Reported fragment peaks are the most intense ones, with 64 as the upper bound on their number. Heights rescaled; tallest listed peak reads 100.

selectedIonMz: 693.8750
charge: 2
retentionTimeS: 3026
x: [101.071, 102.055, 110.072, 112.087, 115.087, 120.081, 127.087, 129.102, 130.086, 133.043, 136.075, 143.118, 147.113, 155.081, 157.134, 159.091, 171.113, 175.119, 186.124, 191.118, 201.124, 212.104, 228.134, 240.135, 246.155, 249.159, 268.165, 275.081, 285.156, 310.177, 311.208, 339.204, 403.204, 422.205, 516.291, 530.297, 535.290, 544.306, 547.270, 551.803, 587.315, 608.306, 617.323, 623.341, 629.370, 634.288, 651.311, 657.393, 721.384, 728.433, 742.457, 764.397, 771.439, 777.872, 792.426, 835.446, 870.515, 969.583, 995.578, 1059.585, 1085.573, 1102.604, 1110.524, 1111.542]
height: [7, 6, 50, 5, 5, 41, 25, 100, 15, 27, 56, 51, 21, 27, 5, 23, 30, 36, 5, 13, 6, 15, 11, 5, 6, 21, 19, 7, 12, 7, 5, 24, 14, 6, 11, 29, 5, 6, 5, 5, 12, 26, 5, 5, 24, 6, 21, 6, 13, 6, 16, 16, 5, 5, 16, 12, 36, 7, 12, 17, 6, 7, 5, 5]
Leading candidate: GLNPGLAIGEM(ox)K(carb)K (0.85)
Precursor error: +1.3 ppm | Intensity explained: 39% | Bond coverage: 6 of 12 | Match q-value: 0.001 | Organism: Dreissena polymorpha
Annotated peaks: {"102.06": "imm. E", "129.10": "y1-18", "130.09": "y1-17", "143.12": "a2", "147.11": "y1", "171.11": "b2", "268.17": "internal PGL", "285.16": "b3", "339.20": "internal PGLA", "422.21": "b5-17", "530.30": "y4-64", "535.29": "b6-17", "551.80": "y10^2+", "587.32": "y5-64", "623.34": "b7", "634.29": "y5-17", "651.31": "y5", "764.40": "y6", "771.44": "y7-64", "835.45": "y7", "1085.57": "y10-17", "1102.60": "y10"}

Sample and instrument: The sample derives from Dreissena polymorpha. Digestion was done with trypsin. For these measurements the instrument was Q Exactive HF.